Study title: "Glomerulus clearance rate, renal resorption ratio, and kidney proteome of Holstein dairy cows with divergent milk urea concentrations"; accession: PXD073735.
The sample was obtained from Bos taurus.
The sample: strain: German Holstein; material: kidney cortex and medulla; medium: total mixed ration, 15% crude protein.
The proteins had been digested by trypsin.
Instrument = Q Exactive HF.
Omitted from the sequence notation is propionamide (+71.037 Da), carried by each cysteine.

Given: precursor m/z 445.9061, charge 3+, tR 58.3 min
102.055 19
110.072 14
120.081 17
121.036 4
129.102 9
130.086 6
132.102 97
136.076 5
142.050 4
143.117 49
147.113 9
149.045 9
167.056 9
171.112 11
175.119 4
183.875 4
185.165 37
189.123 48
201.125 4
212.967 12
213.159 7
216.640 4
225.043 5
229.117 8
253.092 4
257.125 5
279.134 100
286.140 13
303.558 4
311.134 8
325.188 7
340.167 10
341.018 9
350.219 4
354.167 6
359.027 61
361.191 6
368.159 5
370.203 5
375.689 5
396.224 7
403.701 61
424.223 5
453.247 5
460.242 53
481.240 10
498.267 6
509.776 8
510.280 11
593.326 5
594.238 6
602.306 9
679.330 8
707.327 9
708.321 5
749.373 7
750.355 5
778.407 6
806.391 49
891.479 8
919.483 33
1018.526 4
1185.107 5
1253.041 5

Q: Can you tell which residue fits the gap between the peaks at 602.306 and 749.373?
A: The observed gap, 147.067, agrees with the residue mass of phenylalanine (F), 147.068.

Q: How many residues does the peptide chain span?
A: A total of 12 residues.

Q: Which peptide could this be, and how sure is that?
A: {"VIHDHFGIVEGL": "very strong"}

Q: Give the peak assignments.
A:
mz,ion
102.055,imm. E
110.072,imm. H
120.081,imm. F
132.102,y1
171.112,y2-H2O
185.165,a2
189.123,y2
201.125,internal-VE-CO
213.159,b2
229.117,internal-VE
253.092,internal-HD
286.140,internal-VEG
350.219,b3
403.701,b7(2+)
460.242,b8(2+)
509.776,b9(2+)
602.306,b5
749.373,b6
806.391,b7
891.479,a8
919.483,b8